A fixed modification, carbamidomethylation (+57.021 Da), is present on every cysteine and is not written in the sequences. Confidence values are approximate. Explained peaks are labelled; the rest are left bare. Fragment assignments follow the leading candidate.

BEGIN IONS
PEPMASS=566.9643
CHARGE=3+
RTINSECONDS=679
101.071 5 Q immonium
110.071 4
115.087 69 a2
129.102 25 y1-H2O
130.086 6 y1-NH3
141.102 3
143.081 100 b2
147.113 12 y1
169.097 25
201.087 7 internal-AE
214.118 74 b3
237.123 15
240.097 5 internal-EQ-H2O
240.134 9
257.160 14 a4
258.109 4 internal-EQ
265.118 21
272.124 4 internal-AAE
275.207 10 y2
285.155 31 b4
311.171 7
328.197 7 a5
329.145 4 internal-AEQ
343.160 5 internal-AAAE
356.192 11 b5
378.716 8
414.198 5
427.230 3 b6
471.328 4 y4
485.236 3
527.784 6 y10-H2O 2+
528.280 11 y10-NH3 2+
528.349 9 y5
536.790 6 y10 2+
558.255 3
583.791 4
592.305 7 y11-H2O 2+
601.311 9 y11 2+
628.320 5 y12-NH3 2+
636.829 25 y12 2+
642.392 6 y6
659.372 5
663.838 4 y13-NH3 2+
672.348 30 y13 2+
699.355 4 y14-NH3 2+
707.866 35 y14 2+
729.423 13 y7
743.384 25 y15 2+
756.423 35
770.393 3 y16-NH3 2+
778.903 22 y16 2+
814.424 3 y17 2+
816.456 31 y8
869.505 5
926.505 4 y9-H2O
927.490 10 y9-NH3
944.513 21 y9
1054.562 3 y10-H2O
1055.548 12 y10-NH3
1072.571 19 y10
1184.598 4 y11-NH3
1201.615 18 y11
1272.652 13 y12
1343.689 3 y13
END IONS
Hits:
  AAAAAAAEQQSSNGPVKK (secure)
Formula: C70H119N23O26; Calculated monoisotopic mass: 1697.8697 Da; Cleavages seen: 16 of 17; From protein: Beta-sarcoglycan (SGCB, Q16585); Protein's organism: Homo sapiens; Measured neutral mass: 1697.871 Da; Specificity: one end was not made by the enzyme

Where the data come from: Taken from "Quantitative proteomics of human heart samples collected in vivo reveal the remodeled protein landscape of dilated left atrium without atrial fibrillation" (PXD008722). The analysed material came from Homo sapiens. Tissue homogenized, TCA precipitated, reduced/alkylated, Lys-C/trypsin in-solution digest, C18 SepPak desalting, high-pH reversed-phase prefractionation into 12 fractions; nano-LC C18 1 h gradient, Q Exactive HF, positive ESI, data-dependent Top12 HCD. Experimental condition: material: right atrium biopsy; clinical group: mitral valve regurgitation; fraction: 2. Cleaved with trypsin. Fragmentation mode: HCD.